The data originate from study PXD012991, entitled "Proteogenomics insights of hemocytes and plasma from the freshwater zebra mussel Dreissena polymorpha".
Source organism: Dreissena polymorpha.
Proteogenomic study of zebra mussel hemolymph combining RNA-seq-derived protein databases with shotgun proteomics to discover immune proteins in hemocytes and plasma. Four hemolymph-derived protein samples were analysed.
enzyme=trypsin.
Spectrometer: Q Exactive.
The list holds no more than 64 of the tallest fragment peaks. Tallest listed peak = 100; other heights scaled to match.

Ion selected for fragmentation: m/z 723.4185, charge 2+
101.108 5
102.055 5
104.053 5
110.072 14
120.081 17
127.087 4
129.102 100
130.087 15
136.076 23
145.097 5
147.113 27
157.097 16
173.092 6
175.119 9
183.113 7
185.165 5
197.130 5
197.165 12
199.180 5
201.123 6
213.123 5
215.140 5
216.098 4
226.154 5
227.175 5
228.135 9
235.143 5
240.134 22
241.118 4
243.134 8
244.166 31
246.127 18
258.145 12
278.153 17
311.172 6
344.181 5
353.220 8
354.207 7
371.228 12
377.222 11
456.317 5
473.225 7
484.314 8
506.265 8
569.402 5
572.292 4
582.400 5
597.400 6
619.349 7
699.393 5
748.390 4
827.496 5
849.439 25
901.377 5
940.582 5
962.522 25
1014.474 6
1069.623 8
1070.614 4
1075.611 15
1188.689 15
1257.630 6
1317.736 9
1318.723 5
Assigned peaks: 147.113 = y1, 278.153 = y2, 377.222 = y3, 506.265 = y4, 619.349 = y5, 748.390 = y6, 849.439 = y7, 962.522 = y8, 1075.611 = y9, 1188.689 = y10, 1317.736 = y11, 258.145 = b2, 371.228 = b3, 484.314 = b4, 597.400 = b5, 827.496 = b7, 1069.623 = b9, 129.102 = y1-H2O, 130.087 = y1-NH3, 240.134 = b2-H2O, 241.118 = b2-NH3, 353.220 = b3-H2O, 101.108 = a1, 456.317 = a4, 569.402 = a5, 197.130 = int IT-H2O, 199.180 = int LL-CO, 215.140 = int IT, 227.175 = int LL, 243.134 = int EL, 344.181 = int ITE, 473.225 = int TEIE, 102.055 = E immonium, 104.053 = M immonium
Assignment: KELLITEIEVMK
Reliability: near certain
Close rivals: none
Modifications: none; Molecular formula: C65H116N14O20S; Theoretical neutral mass: 1444.8211 Da; Cleavages seen: 11 of 11; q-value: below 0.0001; Neutral mass: 1444.822 Da; Stretches of unproven order: none